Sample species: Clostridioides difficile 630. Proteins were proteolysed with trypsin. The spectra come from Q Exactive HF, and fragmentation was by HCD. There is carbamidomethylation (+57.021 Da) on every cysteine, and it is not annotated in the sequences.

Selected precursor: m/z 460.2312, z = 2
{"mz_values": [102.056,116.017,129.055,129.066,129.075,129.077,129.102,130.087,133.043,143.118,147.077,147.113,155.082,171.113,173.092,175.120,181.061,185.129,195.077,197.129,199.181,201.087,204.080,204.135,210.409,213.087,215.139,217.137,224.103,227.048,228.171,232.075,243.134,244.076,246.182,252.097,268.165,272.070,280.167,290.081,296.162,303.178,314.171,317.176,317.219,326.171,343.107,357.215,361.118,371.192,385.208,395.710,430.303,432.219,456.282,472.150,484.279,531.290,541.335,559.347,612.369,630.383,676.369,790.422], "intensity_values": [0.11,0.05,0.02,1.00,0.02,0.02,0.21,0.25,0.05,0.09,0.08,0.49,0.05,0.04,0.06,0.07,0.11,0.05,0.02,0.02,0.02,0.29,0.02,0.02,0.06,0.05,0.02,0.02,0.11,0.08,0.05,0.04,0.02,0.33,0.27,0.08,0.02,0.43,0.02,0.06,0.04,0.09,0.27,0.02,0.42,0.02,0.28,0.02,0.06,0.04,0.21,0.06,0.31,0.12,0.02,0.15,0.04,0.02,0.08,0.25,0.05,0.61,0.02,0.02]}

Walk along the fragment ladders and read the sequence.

The precursor is at m/z 460.2312, its charge is 2+, and its neutral mass is 918.448 Da.

From a start of water plus a proton (19.018), the y ions read from the C-terminal end:
y1 147.113: +128.095 = K
y2 246.182: +99.069 = V
y3 317.219: +71.037 = A
y4 430.303: +113.084 = L/I
y5 559.347: +129.044 = E
y6 630.383: +71.036 = A
Delta (MH+ - last y): 289.07 = a gap consistent with C(+57.02) + E

Stepping through the b ions from the N-terminus, beginning from a proton (1.007):
b2 290.081: +289.074 = a gap consistent with C(+57.02) + E
b3 361.118: +71.037 = A

Together the steps give [gap 289.074]AELAVK, with each open stretch written as its mass. Leu and Ile weigh the same, so both are written L.

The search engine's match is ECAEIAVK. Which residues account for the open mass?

The gap of 289.074 is EC[+57.0215], calculated 289.073.
Total: 918.448 Da calculated, 918.448 Da from the precursor.

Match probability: 99%
Ions assigned: 102.056 [a1] | 129.102 [y1-H2O] | 130.087 [y1-NH3] | 133.043 [imm(C(cam))] | 143.118 [internal-AV-CO] | 147.113 [y1] | 171.113 [internal-AV] | 173.092 [internal-AE-CO] | 185.129 [internal-IA] | 201.087 [internal-AE] | 204.080 [internal-CA-CO] | 215.139 [internal-EI-CO] | 228.171 [y2-H2O] | 232.075 [internal-CA] | 243.134 [internal-EI] | 246.182 [y2] | 272.070 [b2-H2O] | 290.081 [b2] | 296.162 [internal-AEI-H2O] | 314.171 [internal-AEI] | 317.219 [y3] | 343.107 [b3-H2O] | 361.118 [b3] | 385.208 [internal-AEIA] | 395.710 [y7++] | 430.303 [y4] | 472.150 [b4-H2O] | 541.335 [y5-H2O] | 559.347 [y5] | 612.369 [y6-H2O] | 630.383 [y6]